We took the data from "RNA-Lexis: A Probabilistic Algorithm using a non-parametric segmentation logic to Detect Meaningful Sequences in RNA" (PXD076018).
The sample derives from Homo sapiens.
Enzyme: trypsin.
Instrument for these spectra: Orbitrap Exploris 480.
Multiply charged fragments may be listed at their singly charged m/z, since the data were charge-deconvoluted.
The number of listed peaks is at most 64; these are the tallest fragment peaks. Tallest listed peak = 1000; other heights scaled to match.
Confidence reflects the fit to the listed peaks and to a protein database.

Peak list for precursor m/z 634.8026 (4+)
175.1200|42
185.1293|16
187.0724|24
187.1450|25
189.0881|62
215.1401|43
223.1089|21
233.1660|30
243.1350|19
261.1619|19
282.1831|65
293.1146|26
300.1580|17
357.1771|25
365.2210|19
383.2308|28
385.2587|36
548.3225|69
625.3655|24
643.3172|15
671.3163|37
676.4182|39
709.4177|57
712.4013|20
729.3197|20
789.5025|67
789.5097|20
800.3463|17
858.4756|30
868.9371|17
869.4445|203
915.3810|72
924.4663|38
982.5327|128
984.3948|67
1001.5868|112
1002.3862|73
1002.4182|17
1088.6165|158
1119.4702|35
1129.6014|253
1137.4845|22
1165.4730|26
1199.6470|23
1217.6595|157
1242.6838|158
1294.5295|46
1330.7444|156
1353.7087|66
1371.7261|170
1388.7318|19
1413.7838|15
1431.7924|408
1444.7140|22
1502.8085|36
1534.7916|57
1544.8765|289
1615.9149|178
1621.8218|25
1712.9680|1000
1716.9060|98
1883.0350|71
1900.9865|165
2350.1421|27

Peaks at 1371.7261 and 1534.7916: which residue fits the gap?
Spacing 163.0655 -> tyrosine (Y), residue mass 163.0633.

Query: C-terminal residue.
Arginine, symbol R.

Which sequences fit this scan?
- ADARQEEDSYEIFIC[Carbamidomethyl]HANVIR, very strong, 99%

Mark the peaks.
y1 at 175.1200 | b2 at 187.0724 | a6 at 643.3172 | b6 at 671.3163 | y6 at 709.4177 | y14(2+) at 868.9371 | y7 at 869.4445 | b8 at 915.3810 | y8 at 982.5327 | b9 at 1002.4182 | y9 at 1129.6014 | a10 at 1137.4845 | b10 at 1165.4730 | y10 at 1242.6838 | b11 at 1294.5295 | y11-H2O at 1353.7087 | y11 at 1371.7261 | y12 at 1534.7916 | y13 at 1621.8218 | y19 at 2350.1421

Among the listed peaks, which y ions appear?
y1, y6, y7, y8, y9, y10, y11, y12, y13, y14 and y19.

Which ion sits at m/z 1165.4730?
Peak at m/z 1165.4730, assigned b10: the first 10 residues (ADARQEEDSY), charge 1+.